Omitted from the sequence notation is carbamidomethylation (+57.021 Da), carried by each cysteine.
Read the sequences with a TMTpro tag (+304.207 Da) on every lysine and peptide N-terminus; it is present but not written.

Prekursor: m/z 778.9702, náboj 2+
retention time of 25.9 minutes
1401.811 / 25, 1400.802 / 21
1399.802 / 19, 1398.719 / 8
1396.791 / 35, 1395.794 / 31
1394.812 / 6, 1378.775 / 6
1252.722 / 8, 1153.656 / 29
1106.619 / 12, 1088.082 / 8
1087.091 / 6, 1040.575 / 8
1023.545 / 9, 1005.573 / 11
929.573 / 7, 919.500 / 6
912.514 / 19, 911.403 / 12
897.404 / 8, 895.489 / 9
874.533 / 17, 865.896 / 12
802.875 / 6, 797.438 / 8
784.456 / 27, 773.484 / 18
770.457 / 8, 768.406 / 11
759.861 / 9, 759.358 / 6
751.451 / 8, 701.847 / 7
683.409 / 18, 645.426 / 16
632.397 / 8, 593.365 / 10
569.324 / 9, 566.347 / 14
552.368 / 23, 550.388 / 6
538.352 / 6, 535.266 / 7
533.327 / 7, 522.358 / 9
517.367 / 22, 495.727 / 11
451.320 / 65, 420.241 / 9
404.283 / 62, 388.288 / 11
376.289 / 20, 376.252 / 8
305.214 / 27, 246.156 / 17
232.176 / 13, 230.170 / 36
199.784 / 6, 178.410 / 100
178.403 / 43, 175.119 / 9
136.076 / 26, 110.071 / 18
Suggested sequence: VLQQTMTK
Estimated confidence: 0.99
Not ruled out: none in contention
PTMs: only the fixed ones
Elemental formula: C56[13C]14H123N13[15N]4O19S
Theoretical neutral mass: 1555.9253 Da
Error: +0.4 ppm
Intensity explained: 39%
Cleavages seen: 7 of 7
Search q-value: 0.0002
From protein: Mitochondrial genome maintenance exonuclease 1 (MGME1, Q9BQP7)
Residues: 136-143
Residues whose order the peaks leave open: none
What each peak is: 451.320 is y1, 552.368 is y2, 683.409 is y3, 784.456 is y4, 912.514 is y5, 1040.575 is y6, 1153.656 is y7, 404.283 is b1, 517.367 is b2, 645.426 is b3, 773.484 is b4, 874.533 is b5, 1005.573 is b6, 1106.619 is b7, 895.489 is y5-NH3, 1023.545 is y6-NH3, 376.289 is a1, 770.457 is precursor-NH3++, 305.214 is cleaved tag

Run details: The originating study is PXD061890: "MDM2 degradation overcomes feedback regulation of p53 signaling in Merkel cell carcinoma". The sample was sourced from Homo sapiens. The protease here was trypsin. Acquisition details: instrument Orbitrap Fusion Lumos, fragmentation HCD.